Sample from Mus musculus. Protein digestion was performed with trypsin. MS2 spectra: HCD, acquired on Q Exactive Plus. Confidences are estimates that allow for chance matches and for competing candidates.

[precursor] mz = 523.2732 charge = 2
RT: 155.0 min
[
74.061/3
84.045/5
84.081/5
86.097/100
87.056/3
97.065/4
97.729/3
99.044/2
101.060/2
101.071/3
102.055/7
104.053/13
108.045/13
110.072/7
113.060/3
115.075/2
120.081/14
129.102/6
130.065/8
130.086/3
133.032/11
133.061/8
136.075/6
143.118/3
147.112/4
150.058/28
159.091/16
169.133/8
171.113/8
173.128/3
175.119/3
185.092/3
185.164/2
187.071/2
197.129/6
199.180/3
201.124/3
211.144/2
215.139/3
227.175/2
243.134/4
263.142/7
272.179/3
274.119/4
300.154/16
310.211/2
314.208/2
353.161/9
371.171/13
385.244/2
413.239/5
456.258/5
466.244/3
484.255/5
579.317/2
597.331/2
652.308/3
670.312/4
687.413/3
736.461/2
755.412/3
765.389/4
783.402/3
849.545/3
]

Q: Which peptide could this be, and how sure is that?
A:
- LGELPSWIM, 99%

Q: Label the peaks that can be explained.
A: 86.10 (Imm-L/I), 150.06 (y1), 159.09 (Imm-W), 300.15 (b3), 104.05 (Imm-M), 371.17 (int(PSW)), 353.16 (int(PSW-H2O)), 171.11 (b2), 263.14 (y2), 102.06 (Imm-E), 484.26 (int(LPSW)), 84.05 (Imm-E-H2O), 413.24 (b4), 274.12 (int(SW)), 243.13 (int(EL)), 765.39 (b7-H2O), 783.40 (b7), 143.12 (a2), 185.09 (int(PS)), 755.41 (a7), 215.14 (int(EL-CO)), 579.32 (b6-H2O), 211.14 (int(LP)), 187.07 (int(GE)), 385.24 (a4)

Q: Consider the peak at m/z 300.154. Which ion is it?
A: m/z 300.154 corresponds to b3, i.e. the first 3 residues (LGE), charge 1+.

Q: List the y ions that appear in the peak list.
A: y1 and y2.